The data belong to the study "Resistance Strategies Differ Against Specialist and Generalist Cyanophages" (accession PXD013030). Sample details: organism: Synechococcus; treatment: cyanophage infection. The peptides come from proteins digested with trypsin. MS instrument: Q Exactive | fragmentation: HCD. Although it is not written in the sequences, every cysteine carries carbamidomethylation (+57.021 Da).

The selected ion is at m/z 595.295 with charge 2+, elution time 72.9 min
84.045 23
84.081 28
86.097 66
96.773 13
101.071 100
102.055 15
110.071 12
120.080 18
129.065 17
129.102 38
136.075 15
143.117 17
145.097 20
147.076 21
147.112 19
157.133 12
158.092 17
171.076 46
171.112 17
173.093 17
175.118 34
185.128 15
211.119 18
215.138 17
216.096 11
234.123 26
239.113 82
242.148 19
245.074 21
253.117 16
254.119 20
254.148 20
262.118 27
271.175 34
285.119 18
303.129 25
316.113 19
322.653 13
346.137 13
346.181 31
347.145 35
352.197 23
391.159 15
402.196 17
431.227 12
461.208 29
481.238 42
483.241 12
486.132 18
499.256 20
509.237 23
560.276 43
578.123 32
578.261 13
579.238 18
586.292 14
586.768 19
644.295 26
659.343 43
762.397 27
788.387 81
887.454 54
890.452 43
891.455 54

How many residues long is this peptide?
Peptide length = 11 residues.

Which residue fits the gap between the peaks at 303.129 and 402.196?
The residue mass of valine (V) is 99.068, which matches the gap of 99.067.

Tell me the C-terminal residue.
R (arginine).

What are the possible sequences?
SSQVEVVDGNR
Match confidence: secure

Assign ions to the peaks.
[(84.045, "Imm-E-H2O"), (101.071, "Imm-Q"), (102.055, "Imm-E"), (147.076, "a2"), (158.092, "y1-NH3"), (175.118, "y1"), (285.119, "b3-H2O"), (303.129, "b3"), (346.181, "y3"), (402.196, "b4"), (461.208, "y4"), (499.256, "y9-H2O^2+"), (560.276, "y5"), (659.343, "y6"), (788.387, "y7"), (887.454, "y8")]

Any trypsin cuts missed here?
No missed sites.

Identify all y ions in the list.
y1, y3, y4, y5, y6, y7 and y8.

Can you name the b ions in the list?
b3 and b4.